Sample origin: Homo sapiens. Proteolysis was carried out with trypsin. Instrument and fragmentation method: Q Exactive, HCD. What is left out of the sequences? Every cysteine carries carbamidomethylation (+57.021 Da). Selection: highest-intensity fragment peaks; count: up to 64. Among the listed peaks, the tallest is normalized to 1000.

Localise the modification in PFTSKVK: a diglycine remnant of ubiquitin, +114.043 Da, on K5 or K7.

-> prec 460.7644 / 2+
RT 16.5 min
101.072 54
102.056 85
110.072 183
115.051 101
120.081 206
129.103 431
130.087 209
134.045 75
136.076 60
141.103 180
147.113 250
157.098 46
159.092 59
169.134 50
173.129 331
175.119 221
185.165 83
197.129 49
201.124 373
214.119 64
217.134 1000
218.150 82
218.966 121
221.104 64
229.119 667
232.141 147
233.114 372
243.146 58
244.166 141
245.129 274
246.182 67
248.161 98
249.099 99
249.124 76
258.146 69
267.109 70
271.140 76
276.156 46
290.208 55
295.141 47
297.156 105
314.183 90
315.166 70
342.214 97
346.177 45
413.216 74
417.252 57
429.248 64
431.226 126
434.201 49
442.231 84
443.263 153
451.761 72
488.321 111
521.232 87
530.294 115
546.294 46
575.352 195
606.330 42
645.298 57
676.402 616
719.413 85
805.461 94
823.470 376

Ion(s) y1 at 147.113 and y2 at 246.182: match for K5, no match for K7. PFTSK[+114.0429]VK, with K5 as the site.

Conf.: very strong
Peak labels: {"120.081": "Imm-F", "129.103": "y1-18", "130.087": "y1-17", "147.113": "y1", "217.134": "a2", "245.129": "b2", "246.182": "y2", "346.177": "b3", "413.216": "internal-TSK[+114.0429]-18", "429.248": "internal-SK[+114.0429]V", "431.226": "internal-TSK[+114.0429]", "451.761": "parent-18^2+", "488.321": "y3", "530.294": "internal-TSK[+114.0429]V", "575.352": "y4", "676.402": "y5", "805.461": "y6-18", "823.470": "y6"}